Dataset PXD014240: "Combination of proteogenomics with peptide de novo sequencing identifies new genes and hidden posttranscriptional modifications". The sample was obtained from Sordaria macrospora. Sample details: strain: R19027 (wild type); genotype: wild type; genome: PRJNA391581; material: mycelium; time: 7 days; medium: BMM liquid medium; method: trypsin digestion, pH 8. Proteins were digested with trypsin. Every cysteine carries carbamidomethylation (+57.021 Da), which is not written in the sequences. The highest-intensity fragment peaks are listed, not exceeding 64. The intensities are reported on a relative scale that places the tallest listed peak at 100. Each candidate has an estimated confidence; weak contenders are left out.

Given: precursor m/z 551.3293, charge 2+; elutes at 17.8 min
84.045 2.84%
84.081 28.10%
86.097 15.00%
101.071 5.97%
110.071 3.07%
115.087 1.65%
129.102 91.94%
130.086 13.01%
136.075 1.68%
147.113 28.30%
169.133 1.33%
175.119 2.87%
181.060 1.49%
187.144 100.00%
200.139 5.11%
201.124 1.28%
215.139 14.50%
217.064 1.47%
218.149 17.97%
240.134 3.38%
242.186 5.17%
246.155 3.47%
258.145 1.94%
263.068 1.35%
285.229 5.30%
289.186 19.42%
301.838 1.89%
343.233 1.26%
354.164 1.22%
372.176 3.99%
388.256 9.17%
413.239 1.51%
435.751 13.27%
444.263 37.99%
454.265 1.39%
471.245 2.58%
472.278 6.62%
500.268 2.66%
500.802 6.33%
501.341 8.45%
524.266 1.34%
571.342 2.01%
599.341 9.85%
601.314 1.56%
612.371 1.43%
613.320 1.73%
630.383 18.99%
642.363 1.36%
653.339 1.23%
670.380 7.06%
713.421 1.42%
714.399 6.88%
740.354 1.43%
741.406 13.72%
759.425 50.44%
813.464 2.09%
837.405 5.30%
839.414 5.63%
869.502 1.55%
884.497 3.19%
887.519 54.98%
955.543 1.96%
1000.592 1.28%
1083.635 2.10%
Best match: TLKEELVAAK
Probability: 0.99
Modified residues: none
Monoisotopic mass: 1100.6441 Da
Matched intensity: 89%
Bond coverage: 9 of 9
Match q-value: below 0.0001
Stretches of unproven order: none
Assignments: {"147.113": "y1", "218.149": "y2", "289.186": "y3", "388.256": "y4", "501.341": "y5", "630.383": "y6", "759.425": "y7", "887.519": "y8", "444.263": "y8++", "1000.592": "y9", "500.802": "y9++", "215.139": "b2", "343.233": "b3", "472.278": "b4", "601.314": "b5", "714.399": "b6", "813.464": "b7", "884.497": "b8", "955.543": "b9", "129.102": "y1-H2O", "130.086": "y1-NH3", "200.139": "y2-H2O", "201.124": "y2-NH3", "612.371": "y6-H2O", "741.406": "y7-H2O", "869.502": "y8-H2O", "435.751": "y8-NH3++", "454.265": "b4-H2O", "187.144": "a2", "240.134": "KE-H2O internal", "242.186": "LK internal", "258.145": "KE internal", "354.164": "EEL-H2O internal", "372.176": "EEL internal", "413.239": "ELVA internal", "471.245": "EELV internal", "500.268": "LKEE internal", "84.045": "imm E-H2O", "84.081": "imm K-NH3", "86.097": "imm L/I"}